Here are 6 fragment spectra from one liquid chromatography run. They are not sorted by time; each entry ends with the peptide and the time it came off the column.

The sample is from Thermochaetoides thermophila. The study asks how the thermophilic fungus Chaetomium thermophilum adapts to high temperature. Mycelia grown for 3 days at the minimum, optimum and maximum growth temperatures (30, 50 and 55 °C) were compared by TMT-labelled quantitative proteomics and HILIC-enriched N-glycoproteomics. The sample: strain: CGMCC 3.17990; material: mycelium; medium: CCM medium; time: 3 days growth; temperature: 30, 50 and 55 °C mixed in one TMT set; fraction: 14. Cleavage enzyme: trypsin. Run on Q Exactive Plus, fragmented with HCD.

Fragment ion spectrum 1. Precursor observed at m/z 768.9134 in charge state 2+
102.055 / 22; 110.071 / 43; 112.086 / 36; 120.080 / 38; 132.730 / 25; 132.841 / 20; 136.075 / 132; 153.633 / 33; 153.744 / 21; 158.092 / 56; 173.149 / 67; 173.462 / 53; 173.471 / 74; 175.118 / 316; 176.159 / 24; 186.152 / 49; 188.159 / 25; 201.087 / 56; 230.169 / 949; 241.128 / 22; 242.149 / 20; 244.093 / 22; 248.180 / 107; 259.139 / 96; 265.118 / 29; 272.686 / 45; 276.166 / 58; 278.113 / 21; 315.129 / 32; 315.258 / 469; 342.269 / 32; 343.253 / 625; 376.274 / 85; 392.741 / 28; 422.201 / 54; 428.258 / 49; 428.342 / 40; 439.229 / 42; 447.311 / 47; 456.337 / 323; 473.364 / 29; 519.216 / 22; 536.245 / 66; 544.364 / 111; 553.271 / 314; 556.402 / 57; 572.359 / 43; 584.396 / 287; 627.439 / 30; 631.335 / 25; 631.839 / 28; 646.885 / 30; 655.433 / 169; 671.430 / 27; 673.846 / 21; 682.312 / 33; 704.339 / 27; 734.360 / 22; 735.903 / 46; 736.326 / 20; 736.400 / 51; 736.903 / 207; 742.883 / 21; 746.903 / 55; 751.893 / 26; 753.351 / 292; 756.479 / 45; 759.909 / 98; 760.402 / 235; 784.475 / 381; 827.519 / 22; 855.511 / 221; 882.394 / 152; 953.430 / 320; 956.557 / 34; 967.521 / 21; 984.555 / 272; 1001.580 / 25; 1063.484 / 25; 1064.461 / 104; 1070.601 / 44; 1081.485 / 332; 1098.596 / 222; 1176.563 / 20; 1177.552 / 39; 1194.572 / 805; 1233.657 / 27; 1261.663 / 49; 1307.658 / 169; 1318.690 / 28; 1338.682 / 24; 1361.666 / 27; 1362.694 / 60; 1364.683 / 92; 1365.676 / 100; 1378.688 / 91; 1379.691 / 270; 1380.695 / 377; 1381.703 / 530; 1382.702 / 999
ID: (+229.16)-ILQAEAENYTR
Assignment confidence: near certain, 99%
Alternative assignments: n/a
Annotation:
ion	m/z
imm(E)	102.055
imm(R-NH3)	112.086
imm(Y)	136.075
y1-NH3	158.092
y1	175.118
internal AE	201.087
tag ion	230.169
internal LQ	242.149
internal EN	244.093
y2-NH3	259.139
internal YT	265.118
y2	276.166
internal NY	278.113
internal AEN	315.129
a1	315.258
b1	343.253
y3-NH3	422.201
a2	428.342
y3	439.229
b2	456.337
y4-NH3	536.245
y4	553.271
a3	556.402
b3	584.396
a4	627.439
b4	655.433
y5	682.312
y6-NH3	736.326
y6	753.351
a5	756.479
p-H2O(2+)	759.909
p-NH3(2+)	760.402
b5	784.475
a6	827.519
b6	855.511
y7	882.394
y8	953.430
a7	956.557
b7-NH3	967.521
b7	984.555
y9-H2O	1063.484
y9-NH3	1064.461
a8	1070.601
y9	1081.485
b8	1098.596
y10-H2O	1176.563
y10-NH3	1177.552
y10	1194.572
a9	1233.657
b9	1261.663
tR = 20.7 min

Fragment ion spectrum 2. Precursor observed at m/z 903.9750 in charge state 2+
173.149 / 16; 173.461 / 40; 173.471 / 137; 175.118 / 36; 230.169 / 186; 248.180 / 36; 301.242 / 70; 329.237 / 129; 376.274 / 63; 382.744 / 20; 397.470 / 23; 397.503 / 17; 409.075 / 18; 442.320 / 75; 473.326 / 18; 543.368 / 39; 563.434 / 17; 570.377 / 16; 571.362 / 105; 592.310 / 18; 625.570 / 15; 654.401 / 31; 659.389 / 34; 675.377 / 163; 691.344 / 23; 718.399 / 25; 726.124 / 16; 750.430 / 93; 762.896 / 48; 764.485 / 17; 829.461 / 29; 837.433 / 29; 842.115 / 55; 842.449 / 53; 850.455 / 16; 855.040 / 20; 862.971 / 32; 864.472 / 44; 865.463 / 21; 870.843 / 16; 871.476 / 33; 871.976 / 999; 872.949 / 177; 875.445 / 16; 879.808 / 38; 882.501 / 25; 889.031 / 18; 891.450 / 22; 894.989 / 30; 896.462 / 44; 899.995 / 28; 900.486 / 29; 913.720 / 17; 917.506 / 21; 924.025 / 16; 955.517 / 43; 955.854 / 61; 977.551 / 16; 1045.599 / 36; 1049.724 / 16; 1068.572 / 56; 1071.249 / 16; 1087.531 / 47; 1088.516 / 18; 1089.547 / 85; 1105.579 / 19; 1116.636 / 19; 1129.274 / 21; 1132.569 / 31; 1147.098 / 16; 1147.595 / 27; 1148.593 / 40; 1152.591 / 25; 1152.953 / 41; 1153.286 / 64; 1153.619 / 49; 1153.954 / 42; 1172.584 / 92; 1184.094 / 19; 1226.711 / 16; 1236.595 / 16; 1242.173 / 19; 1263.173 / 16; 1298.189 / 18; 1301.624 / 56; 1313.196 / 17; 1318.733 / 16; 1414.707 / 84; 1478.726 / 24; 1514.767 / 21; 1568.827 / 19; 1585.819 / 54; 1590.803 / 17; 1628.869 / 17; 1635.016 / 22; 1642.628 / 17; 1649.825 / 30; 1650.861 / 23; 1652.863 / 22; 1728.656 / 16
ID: (+229.16)-VLEM(+15.99)PTTDLGASATR
Assignment confidence: near certain, 99%
Alternative assignments: n/a
Annotation:
ion	m/z
y1	175.118
tag ion	230.169
a1	301.242
b1	329.237
b2	442.320
a3	543.368
b3	571.362
b4-CH4SO	654.401
y7	675.377
b4	718.399
p-CH4SO(2+)	871.976
y9	891.450
b8-CH4SO	1068.572
y11	1089.547
b8	1132.569
y12-CH4SO	1172.584
y13-CH4SO	1301.624
y14-CH4SO	1414.707
b14-CH4SO	1568.827
tR = 19.0 min

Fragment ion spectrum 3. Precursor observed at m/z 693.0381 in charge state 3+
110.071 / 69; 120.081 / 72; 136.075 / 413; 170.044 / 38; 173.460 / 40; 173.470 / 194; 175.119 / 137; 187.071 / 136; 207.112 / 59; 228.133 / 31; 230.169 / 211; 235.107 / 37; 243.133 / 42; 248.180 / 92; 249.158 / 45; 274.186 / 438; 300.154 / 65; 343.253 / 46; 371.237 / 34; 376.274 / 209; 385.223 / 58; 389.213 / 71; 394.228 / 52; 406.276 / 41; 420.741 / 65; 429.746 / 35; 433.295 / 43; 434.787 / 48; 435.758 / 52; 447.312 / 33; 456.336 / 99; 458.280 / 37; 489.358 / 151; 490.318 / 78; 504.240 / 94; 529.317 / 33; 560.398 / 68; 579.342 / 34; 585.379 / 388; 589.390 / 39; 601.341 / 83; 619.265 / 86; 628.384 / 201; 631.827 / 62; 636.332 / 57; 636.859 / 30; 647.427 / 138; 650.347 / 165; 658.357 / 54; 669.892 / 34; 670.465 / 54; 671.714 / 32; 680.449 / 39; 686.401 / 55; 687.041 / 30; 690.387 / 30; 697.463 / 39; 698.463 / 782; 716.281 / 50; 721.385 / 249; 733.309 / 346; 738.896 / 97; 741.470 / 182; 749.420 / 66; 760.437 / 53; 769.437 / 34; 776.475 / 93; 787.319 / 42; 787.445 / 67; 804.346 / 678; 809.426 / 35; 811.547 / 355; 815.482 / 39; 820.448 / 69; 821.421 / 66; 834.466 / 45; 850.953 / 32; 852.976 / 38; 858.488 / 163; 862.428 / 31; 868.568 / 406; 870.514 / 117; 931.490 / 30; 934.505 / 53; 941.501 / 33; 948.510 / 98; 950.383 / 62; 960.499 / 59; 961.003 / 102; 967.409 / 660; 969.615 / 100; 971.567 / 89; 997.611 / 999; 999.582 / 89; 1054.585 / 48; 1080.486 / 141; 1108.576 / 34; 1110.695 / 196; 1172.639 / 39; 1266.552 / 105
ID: (+229.16)-LLELLGELYANDDDVR
Assignment confidence: near certain, 99%
Alternative assignments: n/a
Annotation:
ion	m/z
imm(Y)	136.075
y1	175.119
internal GE	187.071
internal YA-CO	207.112
tag ion	230.169
internal YA	235.107
internal LE	243.133
y2	274.186
internal LGE	300.154
b1	343.253
y3	389.213
b2	456.336
y4	504.240
b3	585.379
y5	619.265
a4	670.465
b4-H2O	680.449
b4	698.463
y6-NH3	716.281
y6	733.309
y7-NH3	787.319
y7	804.346
b5	811.547
b6	868.568
y8-NH3	950.383
y8	967.409
a7	969.615
b7	997.611
y9	1080.486
b8	1110.695
y11	1266.552
Probable second peptide in the scan: (+229.16)-TQLNTALSNMESALK(+229.16), charge 3, m/z 693.72; its peaks: y1 376.274, y2 489.358, y3 560.398, y4 647.427, b4 686.401, b5 787.445, b6 858.488, b7 971.567, y8 1108.576, b9 1172.639
tR = 37.3 min

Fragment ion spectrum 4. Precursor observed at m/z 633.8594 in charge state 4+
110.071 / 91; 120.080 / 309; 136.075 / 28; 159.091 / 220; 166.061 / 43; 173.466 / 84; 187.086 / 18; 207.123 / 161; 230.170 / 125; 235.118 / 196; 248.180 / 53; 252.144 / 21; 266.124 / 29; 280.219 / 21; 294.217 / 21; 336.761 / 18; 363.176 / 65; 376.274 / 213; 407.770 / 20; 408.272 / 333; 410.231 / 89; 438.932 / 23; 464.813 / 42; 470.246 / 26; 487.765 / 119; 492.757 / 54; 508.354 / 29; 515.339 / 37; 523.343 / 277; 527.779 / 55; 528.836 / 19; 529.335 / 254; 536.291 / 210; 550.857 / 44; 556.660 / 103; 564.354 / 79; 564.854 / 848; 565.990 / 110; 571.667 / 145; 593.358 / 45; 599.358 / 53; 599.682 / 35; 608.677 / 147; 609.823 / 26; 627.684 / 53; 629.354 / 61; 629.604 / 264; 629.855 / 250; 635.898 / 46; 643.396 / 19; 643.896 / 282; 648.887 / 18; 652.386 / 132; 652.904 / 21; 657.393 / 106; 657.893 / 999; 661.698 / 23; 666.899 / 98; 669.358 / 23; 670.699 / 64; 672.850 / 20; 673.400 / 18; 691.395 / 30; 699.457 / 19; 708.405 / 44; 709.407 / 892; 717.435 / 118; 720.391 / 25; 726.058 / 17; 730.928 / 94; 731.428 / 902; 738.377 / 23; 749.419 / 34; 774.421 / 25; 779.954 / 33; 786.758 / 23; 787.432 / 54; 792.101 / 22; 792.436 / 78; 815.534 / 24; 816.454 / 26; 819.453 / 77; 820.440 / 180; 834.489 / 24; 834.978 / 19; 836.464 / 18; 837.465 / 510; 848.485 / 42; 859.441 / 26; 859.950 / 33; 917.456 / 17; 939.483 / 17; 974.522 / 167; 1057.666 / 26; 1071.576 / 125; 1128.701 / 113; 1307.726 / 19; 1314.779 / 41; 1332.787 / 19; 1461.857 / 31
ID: (+229.16)-K(+229.16)LDLEAWFPHQGEFK(+229.16)
Assignment confidence: near certain, 99%
Alternative assignments: n/a
Annotation:
ion	m/z
imm(H)	110.071
imm(F)	120.080
imm(W)	159.091
internal PH-CO	207.123
tag ion	230.170
internal PH	235.118
internal HQ	266.124
b1(2+)	294.217
internal PHQ	363.176
y1	376.274
b3(2+)	408.272
y5-H2O(2+)	410.231
b4(2+)	464.813
y6(2+)	487.765
y2	523.343
y7-NH3(2+)	527.779
b5(2+)	529.335
y7(2+)	536.291
b6(2+)	564.854
b10(3+)	565.990
b11(3+)	608.677
y8(2+)	609.823
b12(3+)	627.684
p-H2O(4+)	629.354
p-NH3(4+)	629.604
p-NH3(4+) iso1	629.855
b7-H2O(2+)	648.887
y3	652.386
b7(2+)	657.893
b13(3+)	670.699
y4-H2O	691.395
y4	709.407
b8(2+)	731.428
y10(2+)	738.377
b9(2+)	779.954
b3	815.534
y5-H2O	819.453
y5-NH3	820.440
y5	837.465
b10(2+)	848.485
y12(2+)	859.441
y12(2+) iso1	859.950
y6	974.522
b5	1057.666
y7	1071.576
b6	1128.701
b7	1314.779
b8	1461.857
tR = 30.7 min

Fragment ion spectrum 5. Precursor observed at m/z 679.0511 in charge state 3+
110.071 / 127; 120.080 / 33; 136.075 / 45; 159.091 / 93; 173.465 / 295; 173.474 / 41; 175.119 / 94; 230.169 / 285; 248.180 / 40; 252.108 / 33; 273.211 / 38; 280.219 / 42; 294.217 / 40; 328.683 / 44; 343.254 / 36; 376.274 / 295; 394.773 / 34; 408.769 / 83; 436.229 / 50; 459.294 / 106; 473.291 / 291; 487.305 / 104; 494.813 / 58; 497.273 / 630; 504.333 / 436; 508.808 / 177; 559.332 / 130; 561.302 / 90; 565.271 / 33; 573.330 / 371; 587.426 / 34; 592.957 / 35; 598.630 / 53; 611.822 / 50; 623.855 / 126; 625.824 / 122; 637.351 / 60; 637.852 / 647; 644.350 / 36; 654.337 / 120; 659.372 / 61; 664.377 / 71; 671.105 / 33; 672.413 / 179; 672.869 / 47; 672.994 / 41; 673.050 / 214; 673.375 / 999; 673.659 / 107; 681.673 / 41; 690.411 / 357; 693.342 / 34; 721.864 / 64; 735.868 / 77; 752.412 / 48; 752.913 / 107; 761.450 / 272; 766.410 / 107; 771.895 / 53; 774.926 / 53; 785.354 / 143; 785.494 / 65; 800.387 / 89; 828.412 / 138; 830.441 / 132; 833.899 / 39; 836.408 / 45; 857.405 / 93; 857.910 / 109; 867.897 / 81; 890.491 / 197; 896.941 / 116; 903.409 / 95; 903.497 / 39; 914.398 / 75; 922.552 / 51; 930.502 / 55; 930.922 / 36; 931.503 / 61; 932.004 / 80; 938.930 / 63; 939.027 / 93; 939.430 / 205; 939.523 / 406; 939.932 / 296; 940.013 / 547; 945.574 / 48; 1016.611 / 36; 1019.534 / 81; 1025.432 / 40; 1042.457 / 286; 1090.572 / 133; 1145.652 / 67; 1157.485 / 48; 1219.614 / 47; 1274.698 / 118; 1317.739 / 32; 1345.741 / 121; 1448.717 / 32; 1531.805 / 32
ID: (+229.16)-K(+229.16)TQEAEEAWQK(+229.16)
Assignment confidence: near certain, 99%
Alternative assignments: n/a
Annotation:
ion	m/z
imm(W)	159.091
tag ion	230.169
b1(2+)	294.217
y1	376.274
b3(2+)	408.769
b4(2+)	473.291
y2-NH3	487.305
y2	504.333
b5(2+)	508.808
b6(2+)	573.330
b1	587.426
b7(2+)	637.852
p-H2O(3+)	673.050
b8(2+)	673.375
y3	690.411
y4	761.450
b9(2+)	766.410
b10(2+)	830.441
y5	890.491
b4	945.574
b5	1016.611
y6	1019.534
y7	1090.572
b6	1145.652
y8	1219.614
b7	1274.698
a8	1317.739
b8	1345.741
y10	1448.717
b9	1531.805
tR = 15.7 min

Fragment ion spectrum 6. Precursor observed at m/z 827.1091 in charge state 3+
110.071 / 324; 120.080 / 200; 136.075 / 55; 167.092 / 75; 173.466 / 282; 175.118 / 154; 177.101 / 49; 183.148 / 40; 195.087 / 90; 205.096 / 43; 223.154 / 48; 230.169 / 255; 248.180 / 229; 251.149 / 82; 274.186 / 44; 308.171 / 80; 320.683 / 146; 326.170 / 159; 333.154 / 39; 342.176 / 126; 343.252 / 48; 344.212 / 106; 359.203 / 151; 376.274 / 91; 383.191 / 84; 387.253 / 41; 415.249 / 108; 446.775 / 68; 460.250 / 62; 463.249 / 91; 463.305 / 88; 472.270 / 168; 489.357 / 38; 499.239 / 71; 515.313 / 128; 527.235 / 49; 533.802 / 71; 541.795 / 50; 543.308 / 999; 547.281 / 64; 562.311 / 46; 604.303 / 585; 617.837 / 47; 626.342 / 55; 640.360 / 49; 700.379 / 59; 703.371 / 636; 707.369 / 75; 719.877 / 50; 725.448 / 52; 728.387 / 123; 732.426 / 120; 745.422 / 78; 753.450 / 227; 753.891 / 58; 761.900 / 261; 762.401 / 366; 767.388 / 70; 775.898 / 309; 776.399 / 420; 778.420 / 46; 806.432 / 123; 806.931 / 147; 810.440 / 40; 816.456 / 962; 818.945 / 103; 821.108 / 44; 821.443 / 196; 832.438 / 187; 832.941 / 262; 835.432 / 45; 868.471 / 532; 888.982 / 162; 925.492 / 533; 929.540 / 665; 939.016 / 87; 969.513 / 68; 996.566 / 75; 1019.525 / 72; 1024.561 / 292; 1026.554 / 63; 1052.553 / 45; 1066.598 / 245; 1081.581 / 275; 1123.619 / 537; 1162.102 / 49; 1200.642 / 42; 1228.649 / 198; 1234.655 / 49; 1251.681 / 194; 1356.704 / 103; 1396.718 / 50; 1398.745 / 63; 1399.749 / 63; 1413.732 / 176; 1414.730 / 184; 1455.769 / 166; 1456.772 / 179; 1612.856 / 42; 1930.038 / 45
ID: (+229.16)-NAGAPIDGVGFQGHLIVGSTPSR
Assignment confidence: near certain, 99%
Alternative assignments: n/a
Annotation:
ion	m/z
imm(H)	110.071
imm(F)	120.080
internal GH-CO	167.092
y1	175.118
internal GF-CO	177.101
internal GH	195.087
internal GF	205.096
internal HL-CO	223.154
tag ion	230.169
internal HL	251.149
internal GHL	308.171
internal PID	326.170
internal GFQ	333.154
y3-NH3	342.176
b1	344.212
y3	359.203
internal PIDG	383.191
a2	387.253
b2	415.249
y4	460.250
internal HLIV	463.305
b3	472.270
a4	515.313
y10(2+)	533.802
b4	543.308
y5	547.281
y11(2+)	562.311
y6	604.303
y12(2+)	626.342
b5	640.360
y7	703.371
y14-NH3(2+)	719.877
a6	725.448
y14(2+)	728.387
b6	753.450
b14-NH3(2+)	767.388
b14(2+)	775.898
b14(2+) iso1	776.399
y16(2+)	806.432
y16(2+) iso1	806.931
y8	816.456
p-H2O(3+)	821.108
p-NH3(3+)	821.443
b15(2+)	832.438
b15(2+) iso1	832.941
b7	868.471
b16(2+)	888.982
b8	925.492
y9	929.540
a9	996.566
b9	1024.561
b20-NH3(2+)	1052.553
y10	1066.598
b10	1081.581
y11	1123.619
b11	1228.649
y12-NH3	1234.655
y12	1251.681
b12	1356.704
y13	1398.745
y13 iso1	1399.749
b13	1413.732
b13 iso1	1414.730
y14	1455.769
y14 iso1	1456.772
tR = 22.8 min